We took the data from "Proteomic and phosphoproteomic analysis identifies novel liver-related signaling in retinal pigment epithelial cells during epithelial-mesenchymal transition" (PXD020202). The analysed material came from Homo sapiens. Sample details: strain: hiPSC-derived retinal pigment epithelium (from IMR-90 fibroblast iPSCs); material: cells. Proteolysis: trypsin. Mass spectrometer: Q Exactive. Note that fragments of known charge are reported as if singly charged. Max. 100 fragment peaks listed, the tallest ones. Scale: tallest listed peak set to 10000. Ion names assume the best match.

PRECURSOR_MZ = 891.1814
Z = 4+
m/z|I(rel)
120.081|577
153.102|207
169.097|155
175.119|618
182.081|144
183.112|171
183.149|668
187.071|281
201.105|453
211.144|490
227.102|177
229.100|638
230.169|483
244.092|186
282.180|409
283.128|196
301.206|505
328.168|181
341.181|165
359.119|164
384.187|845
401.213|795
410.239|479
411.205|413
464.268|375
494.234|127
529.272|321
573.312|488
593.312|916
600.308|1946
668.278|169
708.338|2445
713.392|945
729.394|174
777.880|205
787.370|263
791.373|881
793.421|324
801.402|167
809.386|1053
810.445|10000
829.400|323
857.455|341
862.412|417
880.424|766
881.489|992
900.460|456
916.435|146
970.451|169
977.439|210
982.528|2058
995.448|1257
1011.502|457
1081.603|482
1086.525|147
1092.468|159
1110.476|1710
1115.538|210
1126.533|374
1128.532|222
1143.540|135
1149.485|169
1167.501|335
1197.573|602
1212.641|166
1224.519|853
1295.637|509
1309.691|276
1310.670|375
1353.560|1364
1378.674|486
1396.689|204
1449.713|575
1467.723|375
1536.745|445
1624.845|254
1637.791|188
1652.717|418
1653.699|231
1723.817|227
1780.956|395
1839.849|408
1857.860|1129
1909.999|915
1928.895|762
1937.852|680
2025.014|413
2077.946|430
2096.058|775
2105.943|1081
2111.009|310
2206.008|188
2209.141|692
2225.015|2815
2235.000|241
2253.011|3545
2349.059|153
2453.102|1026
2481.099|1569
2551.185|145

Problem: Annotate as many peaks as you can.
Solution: 175.119 is y1 +R | 401.213 is y3 +PE | 529.272 is y4 +Q | 600.308 is y5 +A | 713.392 is y6 +L | 810.445 is y7 +P | 881.489 is y8 +A | 982.528 is y9 +T | 1081.603 is y10 +V | 1212.641 is y11 +M | 1309.691 is y12 +P | 1624.845 is y15 +PAF | 1780.956 is y16 +R | 1909.999 is y17 +E | 2025.014 is y18 +D | 2096.058 is y19 +A | 2209.141 is y20 +L | 301.206 is b1 +(tmt)-A | 464.268 is b2 +Y | 593.312 is b3 +E | 708.338 is b4 +D | 809.386 is b5 +T | 880.424 is b6 +A | 995.448 is b7 +D | 1110.476 is b8 +D | 1167.501 is b9 +G | 1224.519 is b10 +G | 1353.560 is b11 +E | 1652.717 is b14 +LAD | 1937.852 is b16 +ER | 2105.943 is b18 +PA | 2253.011 is b19 +F | 2481.099 is b21 +PM | 384.187 is y3-NH3 | 793.421 is y7-NH3 | 791.373 is b5-H2O | 862.412 is b6-H2O | 977.439 is b7-H2O | 1092.468 is b8-H2O | 1149.485 is b9-H2O | 2235.000 is b19-H2O | 2077.946 is a18 | 2225.015 is a19 | 2453.102 is a21 | 169.097 is internal-PA | 183.149 is internal-PL-CO | 187.071 is internal-AD | 201.105 is internal-PM-CO | 211.144 is internal-PL | 227.102 is internal-PE | 229.100 is internal-PM | 244.092 is internal-GGE | 282.180 is internal-APL | 328.168 is internal-PMV | 359.119 is internal-ADDG | 410.239 is internal-PLAQ | 120.081 is imm. F | 230.169 is cleaved tag

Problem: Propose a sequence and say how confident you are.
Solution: (tmt)-AYEDTADDGGELADERPAFPMVTAPLAQPER
Assignment confidence: 99%